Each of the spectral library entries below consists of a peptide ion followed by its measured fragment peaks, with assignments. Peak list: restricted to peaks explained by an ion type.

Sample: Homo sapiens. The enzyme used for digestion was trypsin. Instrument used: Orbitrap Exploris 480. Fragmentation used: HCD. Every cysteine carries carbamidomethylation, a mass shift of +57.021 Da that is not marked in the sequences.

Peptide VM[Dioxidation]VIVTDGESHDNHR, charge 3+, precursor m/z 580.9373
175.12	10	y1
235.11	35	a2
263.11	100	b2
362.18	26	b3
376.19	15	int M[Dioxidation]VI
426.22	9	y3
476.20	16	y8^2
533.72	14	y9^2
584.24	35	y10^2
633.78	31	y11^2
634.28	43	y11^2 iso1
690.32	37	y12^2
690.82	39	y12^2 iso1
730.85	13	y13-18^2
739.85	32	y13^2
740.35	43	y13^2 iso1
765.34	16	y6
821.37	23	y14^2
1167.48	28	y10
Est. probability: 90%

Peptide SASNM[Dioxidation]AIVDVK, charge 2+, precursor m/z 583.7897
129.10	26	y1-18
131.08	83	a2
147.11	49	y1
159.08	83	b2
202.08	15	int SN
228.10	15	b3-18
235.07	10	int M[Dioxidation]A
246.18	50	y2
361.21	49	y3
436.15	26	int ASNM[Dioxidation]
460.28	46	y4
461.24	11	y8^2
504.76	15	y9^2
531.76	11	y10-17^2
573.36	38	y5
574.79	19	prec-18^2
644.40	55	y6
807.43	49	y7
921.47	22	y8
1008.50	100	y9
Est. probability: 90%